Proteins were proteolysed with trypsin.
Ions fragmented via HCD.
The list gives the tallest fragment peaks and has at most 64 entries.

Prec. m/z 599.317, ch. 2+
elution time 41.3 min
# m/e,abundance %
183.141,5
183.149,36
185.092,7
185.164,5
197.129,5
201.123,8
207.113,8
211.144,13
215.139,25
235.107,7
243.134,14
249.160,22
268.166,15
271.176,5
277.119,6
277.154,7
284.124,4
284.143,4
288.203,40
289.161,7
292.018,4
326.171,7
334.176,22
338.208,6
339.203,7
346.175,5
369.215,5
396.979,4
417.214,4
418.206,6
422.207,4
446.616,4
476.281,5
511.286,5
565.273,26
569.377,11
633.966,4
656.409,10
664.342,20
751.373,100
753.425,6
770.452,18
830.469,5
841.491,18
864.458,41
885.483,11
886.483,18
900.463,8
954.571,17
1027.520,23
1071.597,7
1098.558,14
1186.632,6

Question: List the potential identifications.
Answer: VAYISVFEGGR
Certainty: almost certain, 99%

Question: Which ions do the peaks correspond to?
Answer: y3 (289.16) | y4 (418.21) | y5 (565.27) | y6 (664.34) | y7 (751.37) | y8 (864.46) | y9 (1027.52) | y10 (1098.56) | b3 (334.18)
Probable co-eluting peptide: EILANSPLAIR/2 at m/z 598.85, with b2 (243.13) | y2 (288.20) | y5 (569.38) | y6 (656.41) | y7 (770.45) | y8 (841.49) | y9 (954.57)